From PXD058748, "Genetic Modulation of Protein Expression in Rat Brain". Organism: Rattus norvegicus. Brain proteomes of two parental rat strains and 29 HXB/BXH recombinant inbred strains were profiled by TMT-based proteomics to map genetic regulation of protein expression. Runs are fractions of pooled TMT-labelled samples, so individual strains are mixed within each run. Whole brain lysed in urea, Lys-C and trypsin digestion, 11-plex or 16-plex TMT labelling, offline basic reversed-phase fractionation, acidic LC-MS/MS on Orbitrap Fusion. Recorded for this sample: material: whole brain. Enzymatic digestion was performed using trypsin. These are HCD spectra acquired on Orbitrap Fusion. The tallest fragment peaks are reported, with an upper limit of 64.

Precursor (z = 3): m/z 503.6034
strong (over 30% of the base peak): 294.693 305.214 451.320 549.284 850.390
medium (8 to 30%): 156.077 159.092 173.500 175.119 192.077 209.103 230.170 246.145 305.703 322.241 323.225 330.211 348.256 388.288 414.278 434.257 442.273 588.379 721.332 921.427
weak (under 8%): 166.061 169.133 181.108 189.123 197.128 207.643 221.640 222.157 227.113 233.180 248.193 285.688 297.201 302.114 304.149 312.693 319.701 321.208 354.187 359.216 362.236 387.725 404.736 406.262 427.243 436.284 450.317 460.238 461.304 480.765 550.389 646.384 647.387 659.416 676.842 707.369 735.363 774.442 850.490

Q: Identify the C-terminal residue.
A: Lysine (K)

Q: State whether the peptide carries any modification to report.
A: Yes, the peptide has a TMTpro tag on the N-terminus and a TMTpro tag on K7.

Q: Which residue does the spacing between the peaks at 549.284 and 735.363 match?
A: A difference of 186.079 is observed; it matches tryptophan (W), residue mass 186.079.

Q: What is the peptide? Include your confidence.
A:
- (tmtpro)-EDWDAHK(tmtpro) (99%)

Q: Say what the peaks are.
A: 451.320 (y1) | 588.379 (y2) | 294.693 (y2++) | 659.416 (y3) | 330.211 (y3++) | 774.442 (y4) | 387.725 (y4++) | 480.765 (y5++) | 434.257 (b1) | 549.284 (b2) | 735.363 (b3) | 850.390 (b4) | 921.427 (b5) | 406.262 (a1) | 707.369 (a3) | 181.108 (internal-AH-CO) | 209.103 (internal-AH) | 302.114 (internal-DW) | 159.092 (immonium W) | 305.214 (whole tag)

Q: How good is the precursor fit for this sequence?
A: Error -2.2 ppm vs. calculated m/z 503.6045.